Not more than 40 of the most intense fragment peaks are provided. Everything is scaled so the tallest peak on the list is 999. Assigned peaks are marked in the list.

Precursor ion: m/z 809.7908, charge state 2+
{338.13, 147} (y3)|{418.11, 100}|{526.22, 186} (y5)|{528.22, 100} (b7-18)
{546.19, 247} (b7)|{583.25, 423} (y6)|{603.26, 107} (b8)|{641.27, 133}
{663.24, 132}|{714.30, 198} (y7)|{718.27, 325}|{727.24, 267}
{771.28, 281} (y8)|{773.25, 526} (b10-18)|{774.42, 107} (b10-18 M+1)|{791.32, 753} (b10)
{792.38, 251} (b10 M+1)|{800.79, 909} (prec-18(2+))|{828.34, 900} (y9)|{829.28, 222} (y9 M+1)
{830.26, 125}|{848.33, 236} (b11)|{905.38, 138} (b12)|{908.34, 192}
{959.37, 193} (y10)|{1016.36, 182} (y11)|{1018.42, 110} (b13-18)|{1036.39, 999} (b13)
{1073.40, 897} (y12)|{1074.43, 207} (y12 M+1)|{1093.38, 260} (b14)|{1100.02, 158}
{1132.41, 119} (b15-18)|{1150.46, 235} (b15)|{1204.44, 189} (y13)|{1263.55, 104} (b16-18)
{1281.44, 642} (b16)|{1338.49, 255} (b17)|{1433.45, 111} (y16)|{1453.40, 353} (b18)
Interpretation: GGAGGDMGGMGGMGGMGDF
Confidence in the match: secure, 99%
Calculated mass: 1617.5680 Da | Precursor mass error: -0.6 ppm | Bonds covered: 14 of 18 | From protein: Chaperonin GroEL (groEL, A0A1E7YW66) | Location: 531-549 | Order not shown by the fragments: G1-A3, G4-D6

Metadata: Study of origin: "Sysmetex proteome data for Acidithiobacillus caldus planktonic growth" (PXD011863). The origin of the sample is Acidithiobacillus caldus. Digestion protease: trypsin. MS/MS acquired on LTQ Orbitrap Elite. MS2 resolution: low (0.5 m/z tolerance).